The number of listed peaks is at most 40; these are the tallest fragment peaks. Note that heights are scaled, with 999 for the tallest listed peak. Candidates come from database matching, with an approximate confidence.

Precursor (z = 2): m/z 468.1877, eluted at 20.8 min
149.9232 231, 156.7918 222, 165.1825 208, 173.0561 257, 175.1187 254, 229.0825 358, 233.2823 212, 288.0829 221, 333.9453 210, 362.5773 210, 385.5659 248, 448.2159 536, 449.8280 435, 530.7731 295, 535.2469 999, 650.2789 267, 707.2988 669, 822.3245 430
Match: [Acetyl]-ADGDSGSER
Conf.: near certain, 99%
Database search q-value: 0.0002
Species: Homo sapiens
Precursor neutral mass: 934.361 Da
Residues whose order the peaks leave open: G6-E8
Explained peaks:
149.9232 231 <n/a>, 156.7918 222 <n/a>, 165.1825 208 <n/a>, 173.0561 257 <DG internal>, 175.1187 254 <y1>, 229.0825 358 <b2>, 233.2823 212 <n/a>, 288.0829 221 <DGD internal>, 333.9453 210 <n/a>, 362.5773 210 <n/a>, 385.5659 248 <n/a>, 448.2159 536 <y4>, 449.8280 435 <n/a>, 530.7731 295 <n/a>, 535.2469 999 <y5>, 650.2789 267 <y6>, 707.2988 669 <y7>, 822.3245 430 <y8>

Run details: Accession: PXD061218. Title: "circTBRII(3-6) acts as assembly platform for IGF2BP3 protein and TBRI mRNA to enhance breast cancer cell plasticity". The sample comes from Homo sapiens. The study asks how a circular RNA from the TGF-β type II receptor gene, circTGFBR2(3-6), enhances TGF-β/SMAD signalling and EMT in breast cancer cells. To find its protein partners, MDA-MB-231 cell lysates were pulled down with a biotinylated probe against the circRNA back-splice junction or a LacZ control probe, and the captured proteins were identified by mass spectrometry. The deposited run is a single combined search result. The sample: strain: MDA-MB-231; material: cell lysate; extract: RNA pull-down with biotinylated antisense probe, on-bead tryptic digest. Digestion enzyme: trypsin. Acquired on Orbitrap Exploris 480 with HCD.